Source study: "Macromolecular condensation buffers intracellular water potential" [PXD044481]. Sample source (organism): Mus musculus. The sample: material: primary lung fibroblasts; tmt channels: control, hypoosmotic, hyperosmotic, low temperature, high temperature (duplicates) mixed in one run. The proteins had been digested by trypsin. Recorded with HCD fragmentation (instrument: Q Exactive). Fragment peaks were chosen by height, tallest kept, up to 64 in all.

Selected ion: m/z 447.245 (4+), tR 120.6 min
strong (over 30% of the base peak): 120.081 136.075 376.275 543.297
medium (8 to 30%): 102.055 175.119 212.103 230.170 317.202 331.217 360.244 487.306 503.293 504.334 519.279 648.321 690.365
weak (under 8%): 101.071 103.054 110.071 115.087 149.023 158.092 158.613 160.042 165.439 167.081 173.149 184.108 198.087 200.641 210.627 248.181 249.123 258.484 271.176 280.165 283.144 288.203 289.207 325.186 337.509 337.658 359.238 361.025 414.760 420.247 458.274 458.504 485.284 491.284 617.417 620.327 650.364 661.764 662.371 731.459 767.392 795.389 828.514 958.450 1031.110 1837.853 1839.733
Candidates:
#1 [TMT6plex]-SMAEFYPNLQK[TMT6plex] | 0.99
PTMs: a TMT 6/10/11-plex tag on the N-terminus and a TMT 6/10/11-plex tag on K11
Molecular formula: C76[13C]8H130N16[15N]2O22S
Monoisotopic mass: 1784.9537 Da
Explained intensity: 64%
Bond coverage: 9 of 10
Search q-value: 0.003
Source protein: StAR-related lipid transfer protein 5 (Stard5, Q9EPQ7)
Organism: Mus musculus
Residues whose order the peaks leave open: M2-A3
Identified fragments: imm(Q) 101.071, imm(E) 102.055, imm(F) 120.081, imm(Y) 136.075, PN-CO internal 184.108, PN internal 212.103, whole tag 230.170, a1 289.207, b1 317.202, PNL internal 325.186, y1 376.275, y5^2 414.760, a2 420.247, y2-NH3 487.306, a3 491.284, y2 504.334, b3 519.279, y3 617.417, a4 620.327, b4 648.321, y4 731.459, a5 767.392, b5 795.389, y5 828.514, b6 958.450